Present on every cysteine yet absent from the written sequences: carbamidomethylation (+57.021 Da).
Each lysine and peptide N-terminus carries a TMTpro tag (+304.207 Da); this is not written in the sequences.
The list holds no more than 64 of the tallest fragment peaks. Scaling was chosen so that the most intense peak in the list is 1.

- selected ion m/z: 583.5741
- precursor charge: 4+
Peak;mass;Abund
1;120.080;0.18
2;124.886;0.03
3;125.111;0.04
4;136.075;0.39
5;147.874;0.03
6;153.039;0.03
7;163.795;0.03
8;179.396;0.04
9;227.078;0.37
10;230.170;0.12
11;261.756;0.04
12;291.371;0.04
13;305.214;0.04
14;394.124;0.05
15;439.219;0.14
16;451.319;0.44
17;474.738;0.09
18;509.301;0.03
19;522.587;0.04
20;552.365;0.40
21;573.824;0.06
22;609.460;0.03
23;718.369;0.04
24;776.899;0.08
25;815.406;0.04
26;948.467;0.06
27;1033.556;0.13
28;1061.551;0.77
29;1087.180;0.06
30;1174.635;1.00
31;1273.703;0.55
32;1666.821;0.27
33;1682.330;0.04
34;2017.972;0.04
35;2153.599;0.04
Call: DRGEDALIVYDDLTK
Confidence in the match: 99%
Other contenders: nothing close
Elemental formula: C90[13C]14H169N21[15N]4O34
Calculated monoisotopic mass: 2330.2615 Da
Precursor mass error: +2.5 ppm
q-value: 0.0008
Observed mass: 2330.267 Da
Order not shown by the fragments: D1-D5, Y10-D12
Fragment assignments:
1174.635: b8
1061.551: b7
1273.703: b9
451.319: y1
552.365: y2
136.075: immonium Y
1666.821: b12
439.219: b5++
1033.556: a7
474.738: b6++
948.467: b6
394.124: int(YDD)
305.214: whole tag

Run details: enzyme=trypsin. Data acquired on Orbitrap Exploris 480. Where isotope peaks gave a fragment's charge, it was converted to its singly charged m/z.